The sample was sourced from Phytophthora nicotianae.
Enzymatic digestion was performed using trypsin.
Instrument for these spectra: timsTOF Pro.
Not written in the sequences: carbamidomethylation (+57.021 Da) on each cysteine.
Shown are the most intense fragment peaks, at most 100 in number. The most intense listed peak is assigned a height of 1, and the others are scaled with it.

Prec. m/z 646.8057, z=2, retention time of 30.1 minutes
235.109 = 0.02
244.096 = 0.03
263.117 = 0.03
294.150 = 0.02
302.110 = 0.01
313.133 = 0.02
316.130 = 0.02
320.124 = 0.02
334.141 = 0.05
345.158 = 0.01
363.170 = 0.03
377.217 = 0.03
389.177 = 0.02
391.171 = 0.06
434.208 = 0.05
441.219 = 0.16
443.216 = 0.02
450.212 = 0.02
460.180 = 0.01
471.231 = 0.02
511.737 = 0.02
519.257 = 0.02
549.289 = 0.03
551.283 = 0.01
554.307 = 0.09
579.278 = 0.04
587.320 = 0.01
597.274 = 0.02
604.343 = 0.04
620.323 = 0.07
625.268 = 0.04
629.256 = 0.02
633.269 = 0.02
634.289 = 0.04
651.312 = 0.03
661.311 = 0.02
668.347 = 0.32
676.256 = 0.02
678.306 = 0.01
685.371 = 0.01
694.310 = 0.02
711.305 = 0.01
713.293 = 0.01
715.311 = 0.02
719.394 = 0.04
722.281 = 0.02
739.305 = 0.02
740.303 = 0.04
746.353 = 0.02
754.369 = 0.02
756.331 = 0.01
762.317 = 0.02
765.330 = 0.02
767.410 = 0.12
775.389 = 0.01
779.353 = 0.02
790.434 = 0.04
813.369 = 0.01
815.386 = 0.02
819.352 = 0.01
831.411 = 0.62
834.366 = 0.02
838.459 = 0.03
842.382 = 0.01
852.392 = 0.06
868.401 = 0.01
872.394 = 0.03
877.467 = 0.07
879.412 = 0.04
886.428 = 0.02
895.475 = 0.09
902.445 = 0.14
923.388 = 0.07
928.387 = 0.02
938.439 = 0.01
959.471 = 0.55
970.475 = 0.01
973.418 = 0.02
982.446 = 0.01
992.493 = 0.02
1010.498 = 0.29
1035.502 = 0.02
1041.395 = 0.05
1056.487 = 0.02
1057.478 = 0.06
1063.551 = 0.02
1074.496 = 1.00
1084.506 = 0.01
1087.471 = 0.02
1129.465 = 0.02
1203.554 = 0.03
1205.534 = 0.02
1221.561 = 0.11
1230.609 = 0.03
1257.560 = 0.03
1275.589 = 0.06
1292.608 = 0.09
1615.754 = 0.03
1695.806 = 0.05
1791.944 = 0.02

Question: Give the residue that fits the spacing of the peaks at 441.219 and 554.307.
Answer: The difference is 113.088, which corresponds to leucine or isoleucine (L/I), residue mass 113.084.

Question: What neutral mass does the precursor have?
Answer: Mass (neutral) 1291.597 Da, computed as (m/z − 1.00728) × 2.

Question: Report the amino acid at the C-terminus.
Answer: Lysine, written K.

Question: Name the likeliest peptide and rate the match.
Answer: AFDGAYNIFM[Oxidation]K (prob. 0.99)

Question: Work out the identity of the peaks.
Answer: 235.11 is internal AY, 244.10 is internal DGA, 294.15 is y2, 316.13 is b3-H2O, 320.12 is internal FDG, 334.14 is b3, 377.22 is y3-CH4SO, 441.22 is y3, 443.22 is y7-NH3++, 554.31 is y4, 597.27 is a6, 625.27 is b6, 668.35 is y5, 722.28 is b7-NH3, 739.31 is b7, 767.41 is y6-CH4SO, 831.41 is y6, 852.39 is b8, 895.48 is y8-CH4SO, 902.45 is y7, 959.47 is y8, 1010.50 is y9-CH4SO, 1056.49 is y9-H2O, 1057.48 is y9-NH3, 1074.50 is y9, 1129.47 is b10-NH3, 1203.55 is y10-H2O, 1221.56 is y10, 1292.61 is precursor